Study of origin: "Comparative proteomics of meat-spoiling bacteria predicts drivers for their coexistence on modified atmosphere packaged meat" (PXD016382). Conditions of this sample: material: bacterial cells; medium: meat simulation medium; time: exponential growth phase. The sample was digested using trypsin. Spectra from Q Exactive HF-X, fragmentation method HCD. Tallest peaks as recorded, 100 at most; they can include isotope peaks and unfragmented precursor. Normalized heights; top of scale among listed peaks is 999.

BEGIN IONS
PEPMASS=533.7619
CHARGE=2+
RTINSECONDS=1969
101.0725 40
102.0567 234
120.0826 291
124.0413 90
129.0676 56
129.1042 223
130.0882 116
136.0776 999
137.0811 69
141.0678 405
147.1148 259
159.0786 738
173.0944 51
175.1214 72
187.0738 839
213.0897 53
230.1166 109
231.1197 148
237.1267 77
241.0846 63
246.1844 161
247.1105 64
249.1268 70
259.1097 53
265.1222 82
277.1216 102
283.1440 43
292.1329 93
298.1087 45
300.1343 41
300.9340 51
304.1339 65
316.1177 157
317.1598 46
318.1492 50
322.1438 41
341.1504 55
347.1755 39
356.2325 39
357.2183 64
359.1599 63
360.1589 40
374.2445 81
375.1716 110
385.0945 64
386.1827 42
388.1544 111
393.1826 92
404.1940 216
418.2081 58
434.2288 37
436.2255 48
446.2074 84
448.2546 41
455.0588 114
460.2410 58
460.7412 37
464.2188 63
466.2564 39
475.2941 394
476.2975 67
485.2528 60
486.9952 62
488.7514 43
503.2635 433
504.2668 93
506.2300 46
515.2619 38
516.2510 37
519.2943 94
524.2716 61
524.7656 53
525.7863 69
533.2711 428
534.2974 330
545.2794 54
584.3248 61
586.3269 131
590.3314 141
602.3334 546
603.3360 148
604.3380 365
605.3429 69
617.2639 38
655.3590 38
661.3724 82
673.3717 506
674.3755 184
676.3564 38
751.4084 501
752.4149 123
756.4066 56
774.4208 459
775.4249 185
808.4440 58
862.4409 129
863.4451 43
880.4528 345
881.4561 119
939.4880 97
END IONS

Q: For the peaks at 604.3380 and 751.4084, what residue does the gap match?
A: With a residue mass of 147.0684, phenylalanine (F) matches the gap of 147.0704.

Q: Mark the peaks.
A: y1 +K 147.1148, y2 +V 246.1844, y3 +Q 374.2445, y4 +T 475.2941, y5 +E 604.3380, y6 +F 751.4084, y7 +E 880.4528, b2 +GE 187.0738, b3 +E 316.1177, y1-18 129.1042, y1-17 130.0882, y3-18 356.2325, y3-17 357.2183, y5-18 586.3269, y7-18 862.4409, b3-18 298.1087, a2 159.0786, int. ETQ-18 341.1504, int. ETQ 359.1599, int. FETQ 506.2300, imm Q 101.0725, imm E 102.0567, imm F 120.0826, y4+i 476.2975, y5+i 605.3429, y6+i 752.4149, y7-18+i 863.4451, y7+i 881.4561

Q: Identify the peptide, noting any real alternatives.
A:
1. GEEFETQVK, probability 0.99
Likely co-fragmented peptide: EEFAAAATTR (2+, m/z 533.77): y1 175.1214, y4 448.2546, y5 519.2943, y6 590.3314, y7 661.3724, y8 808.4440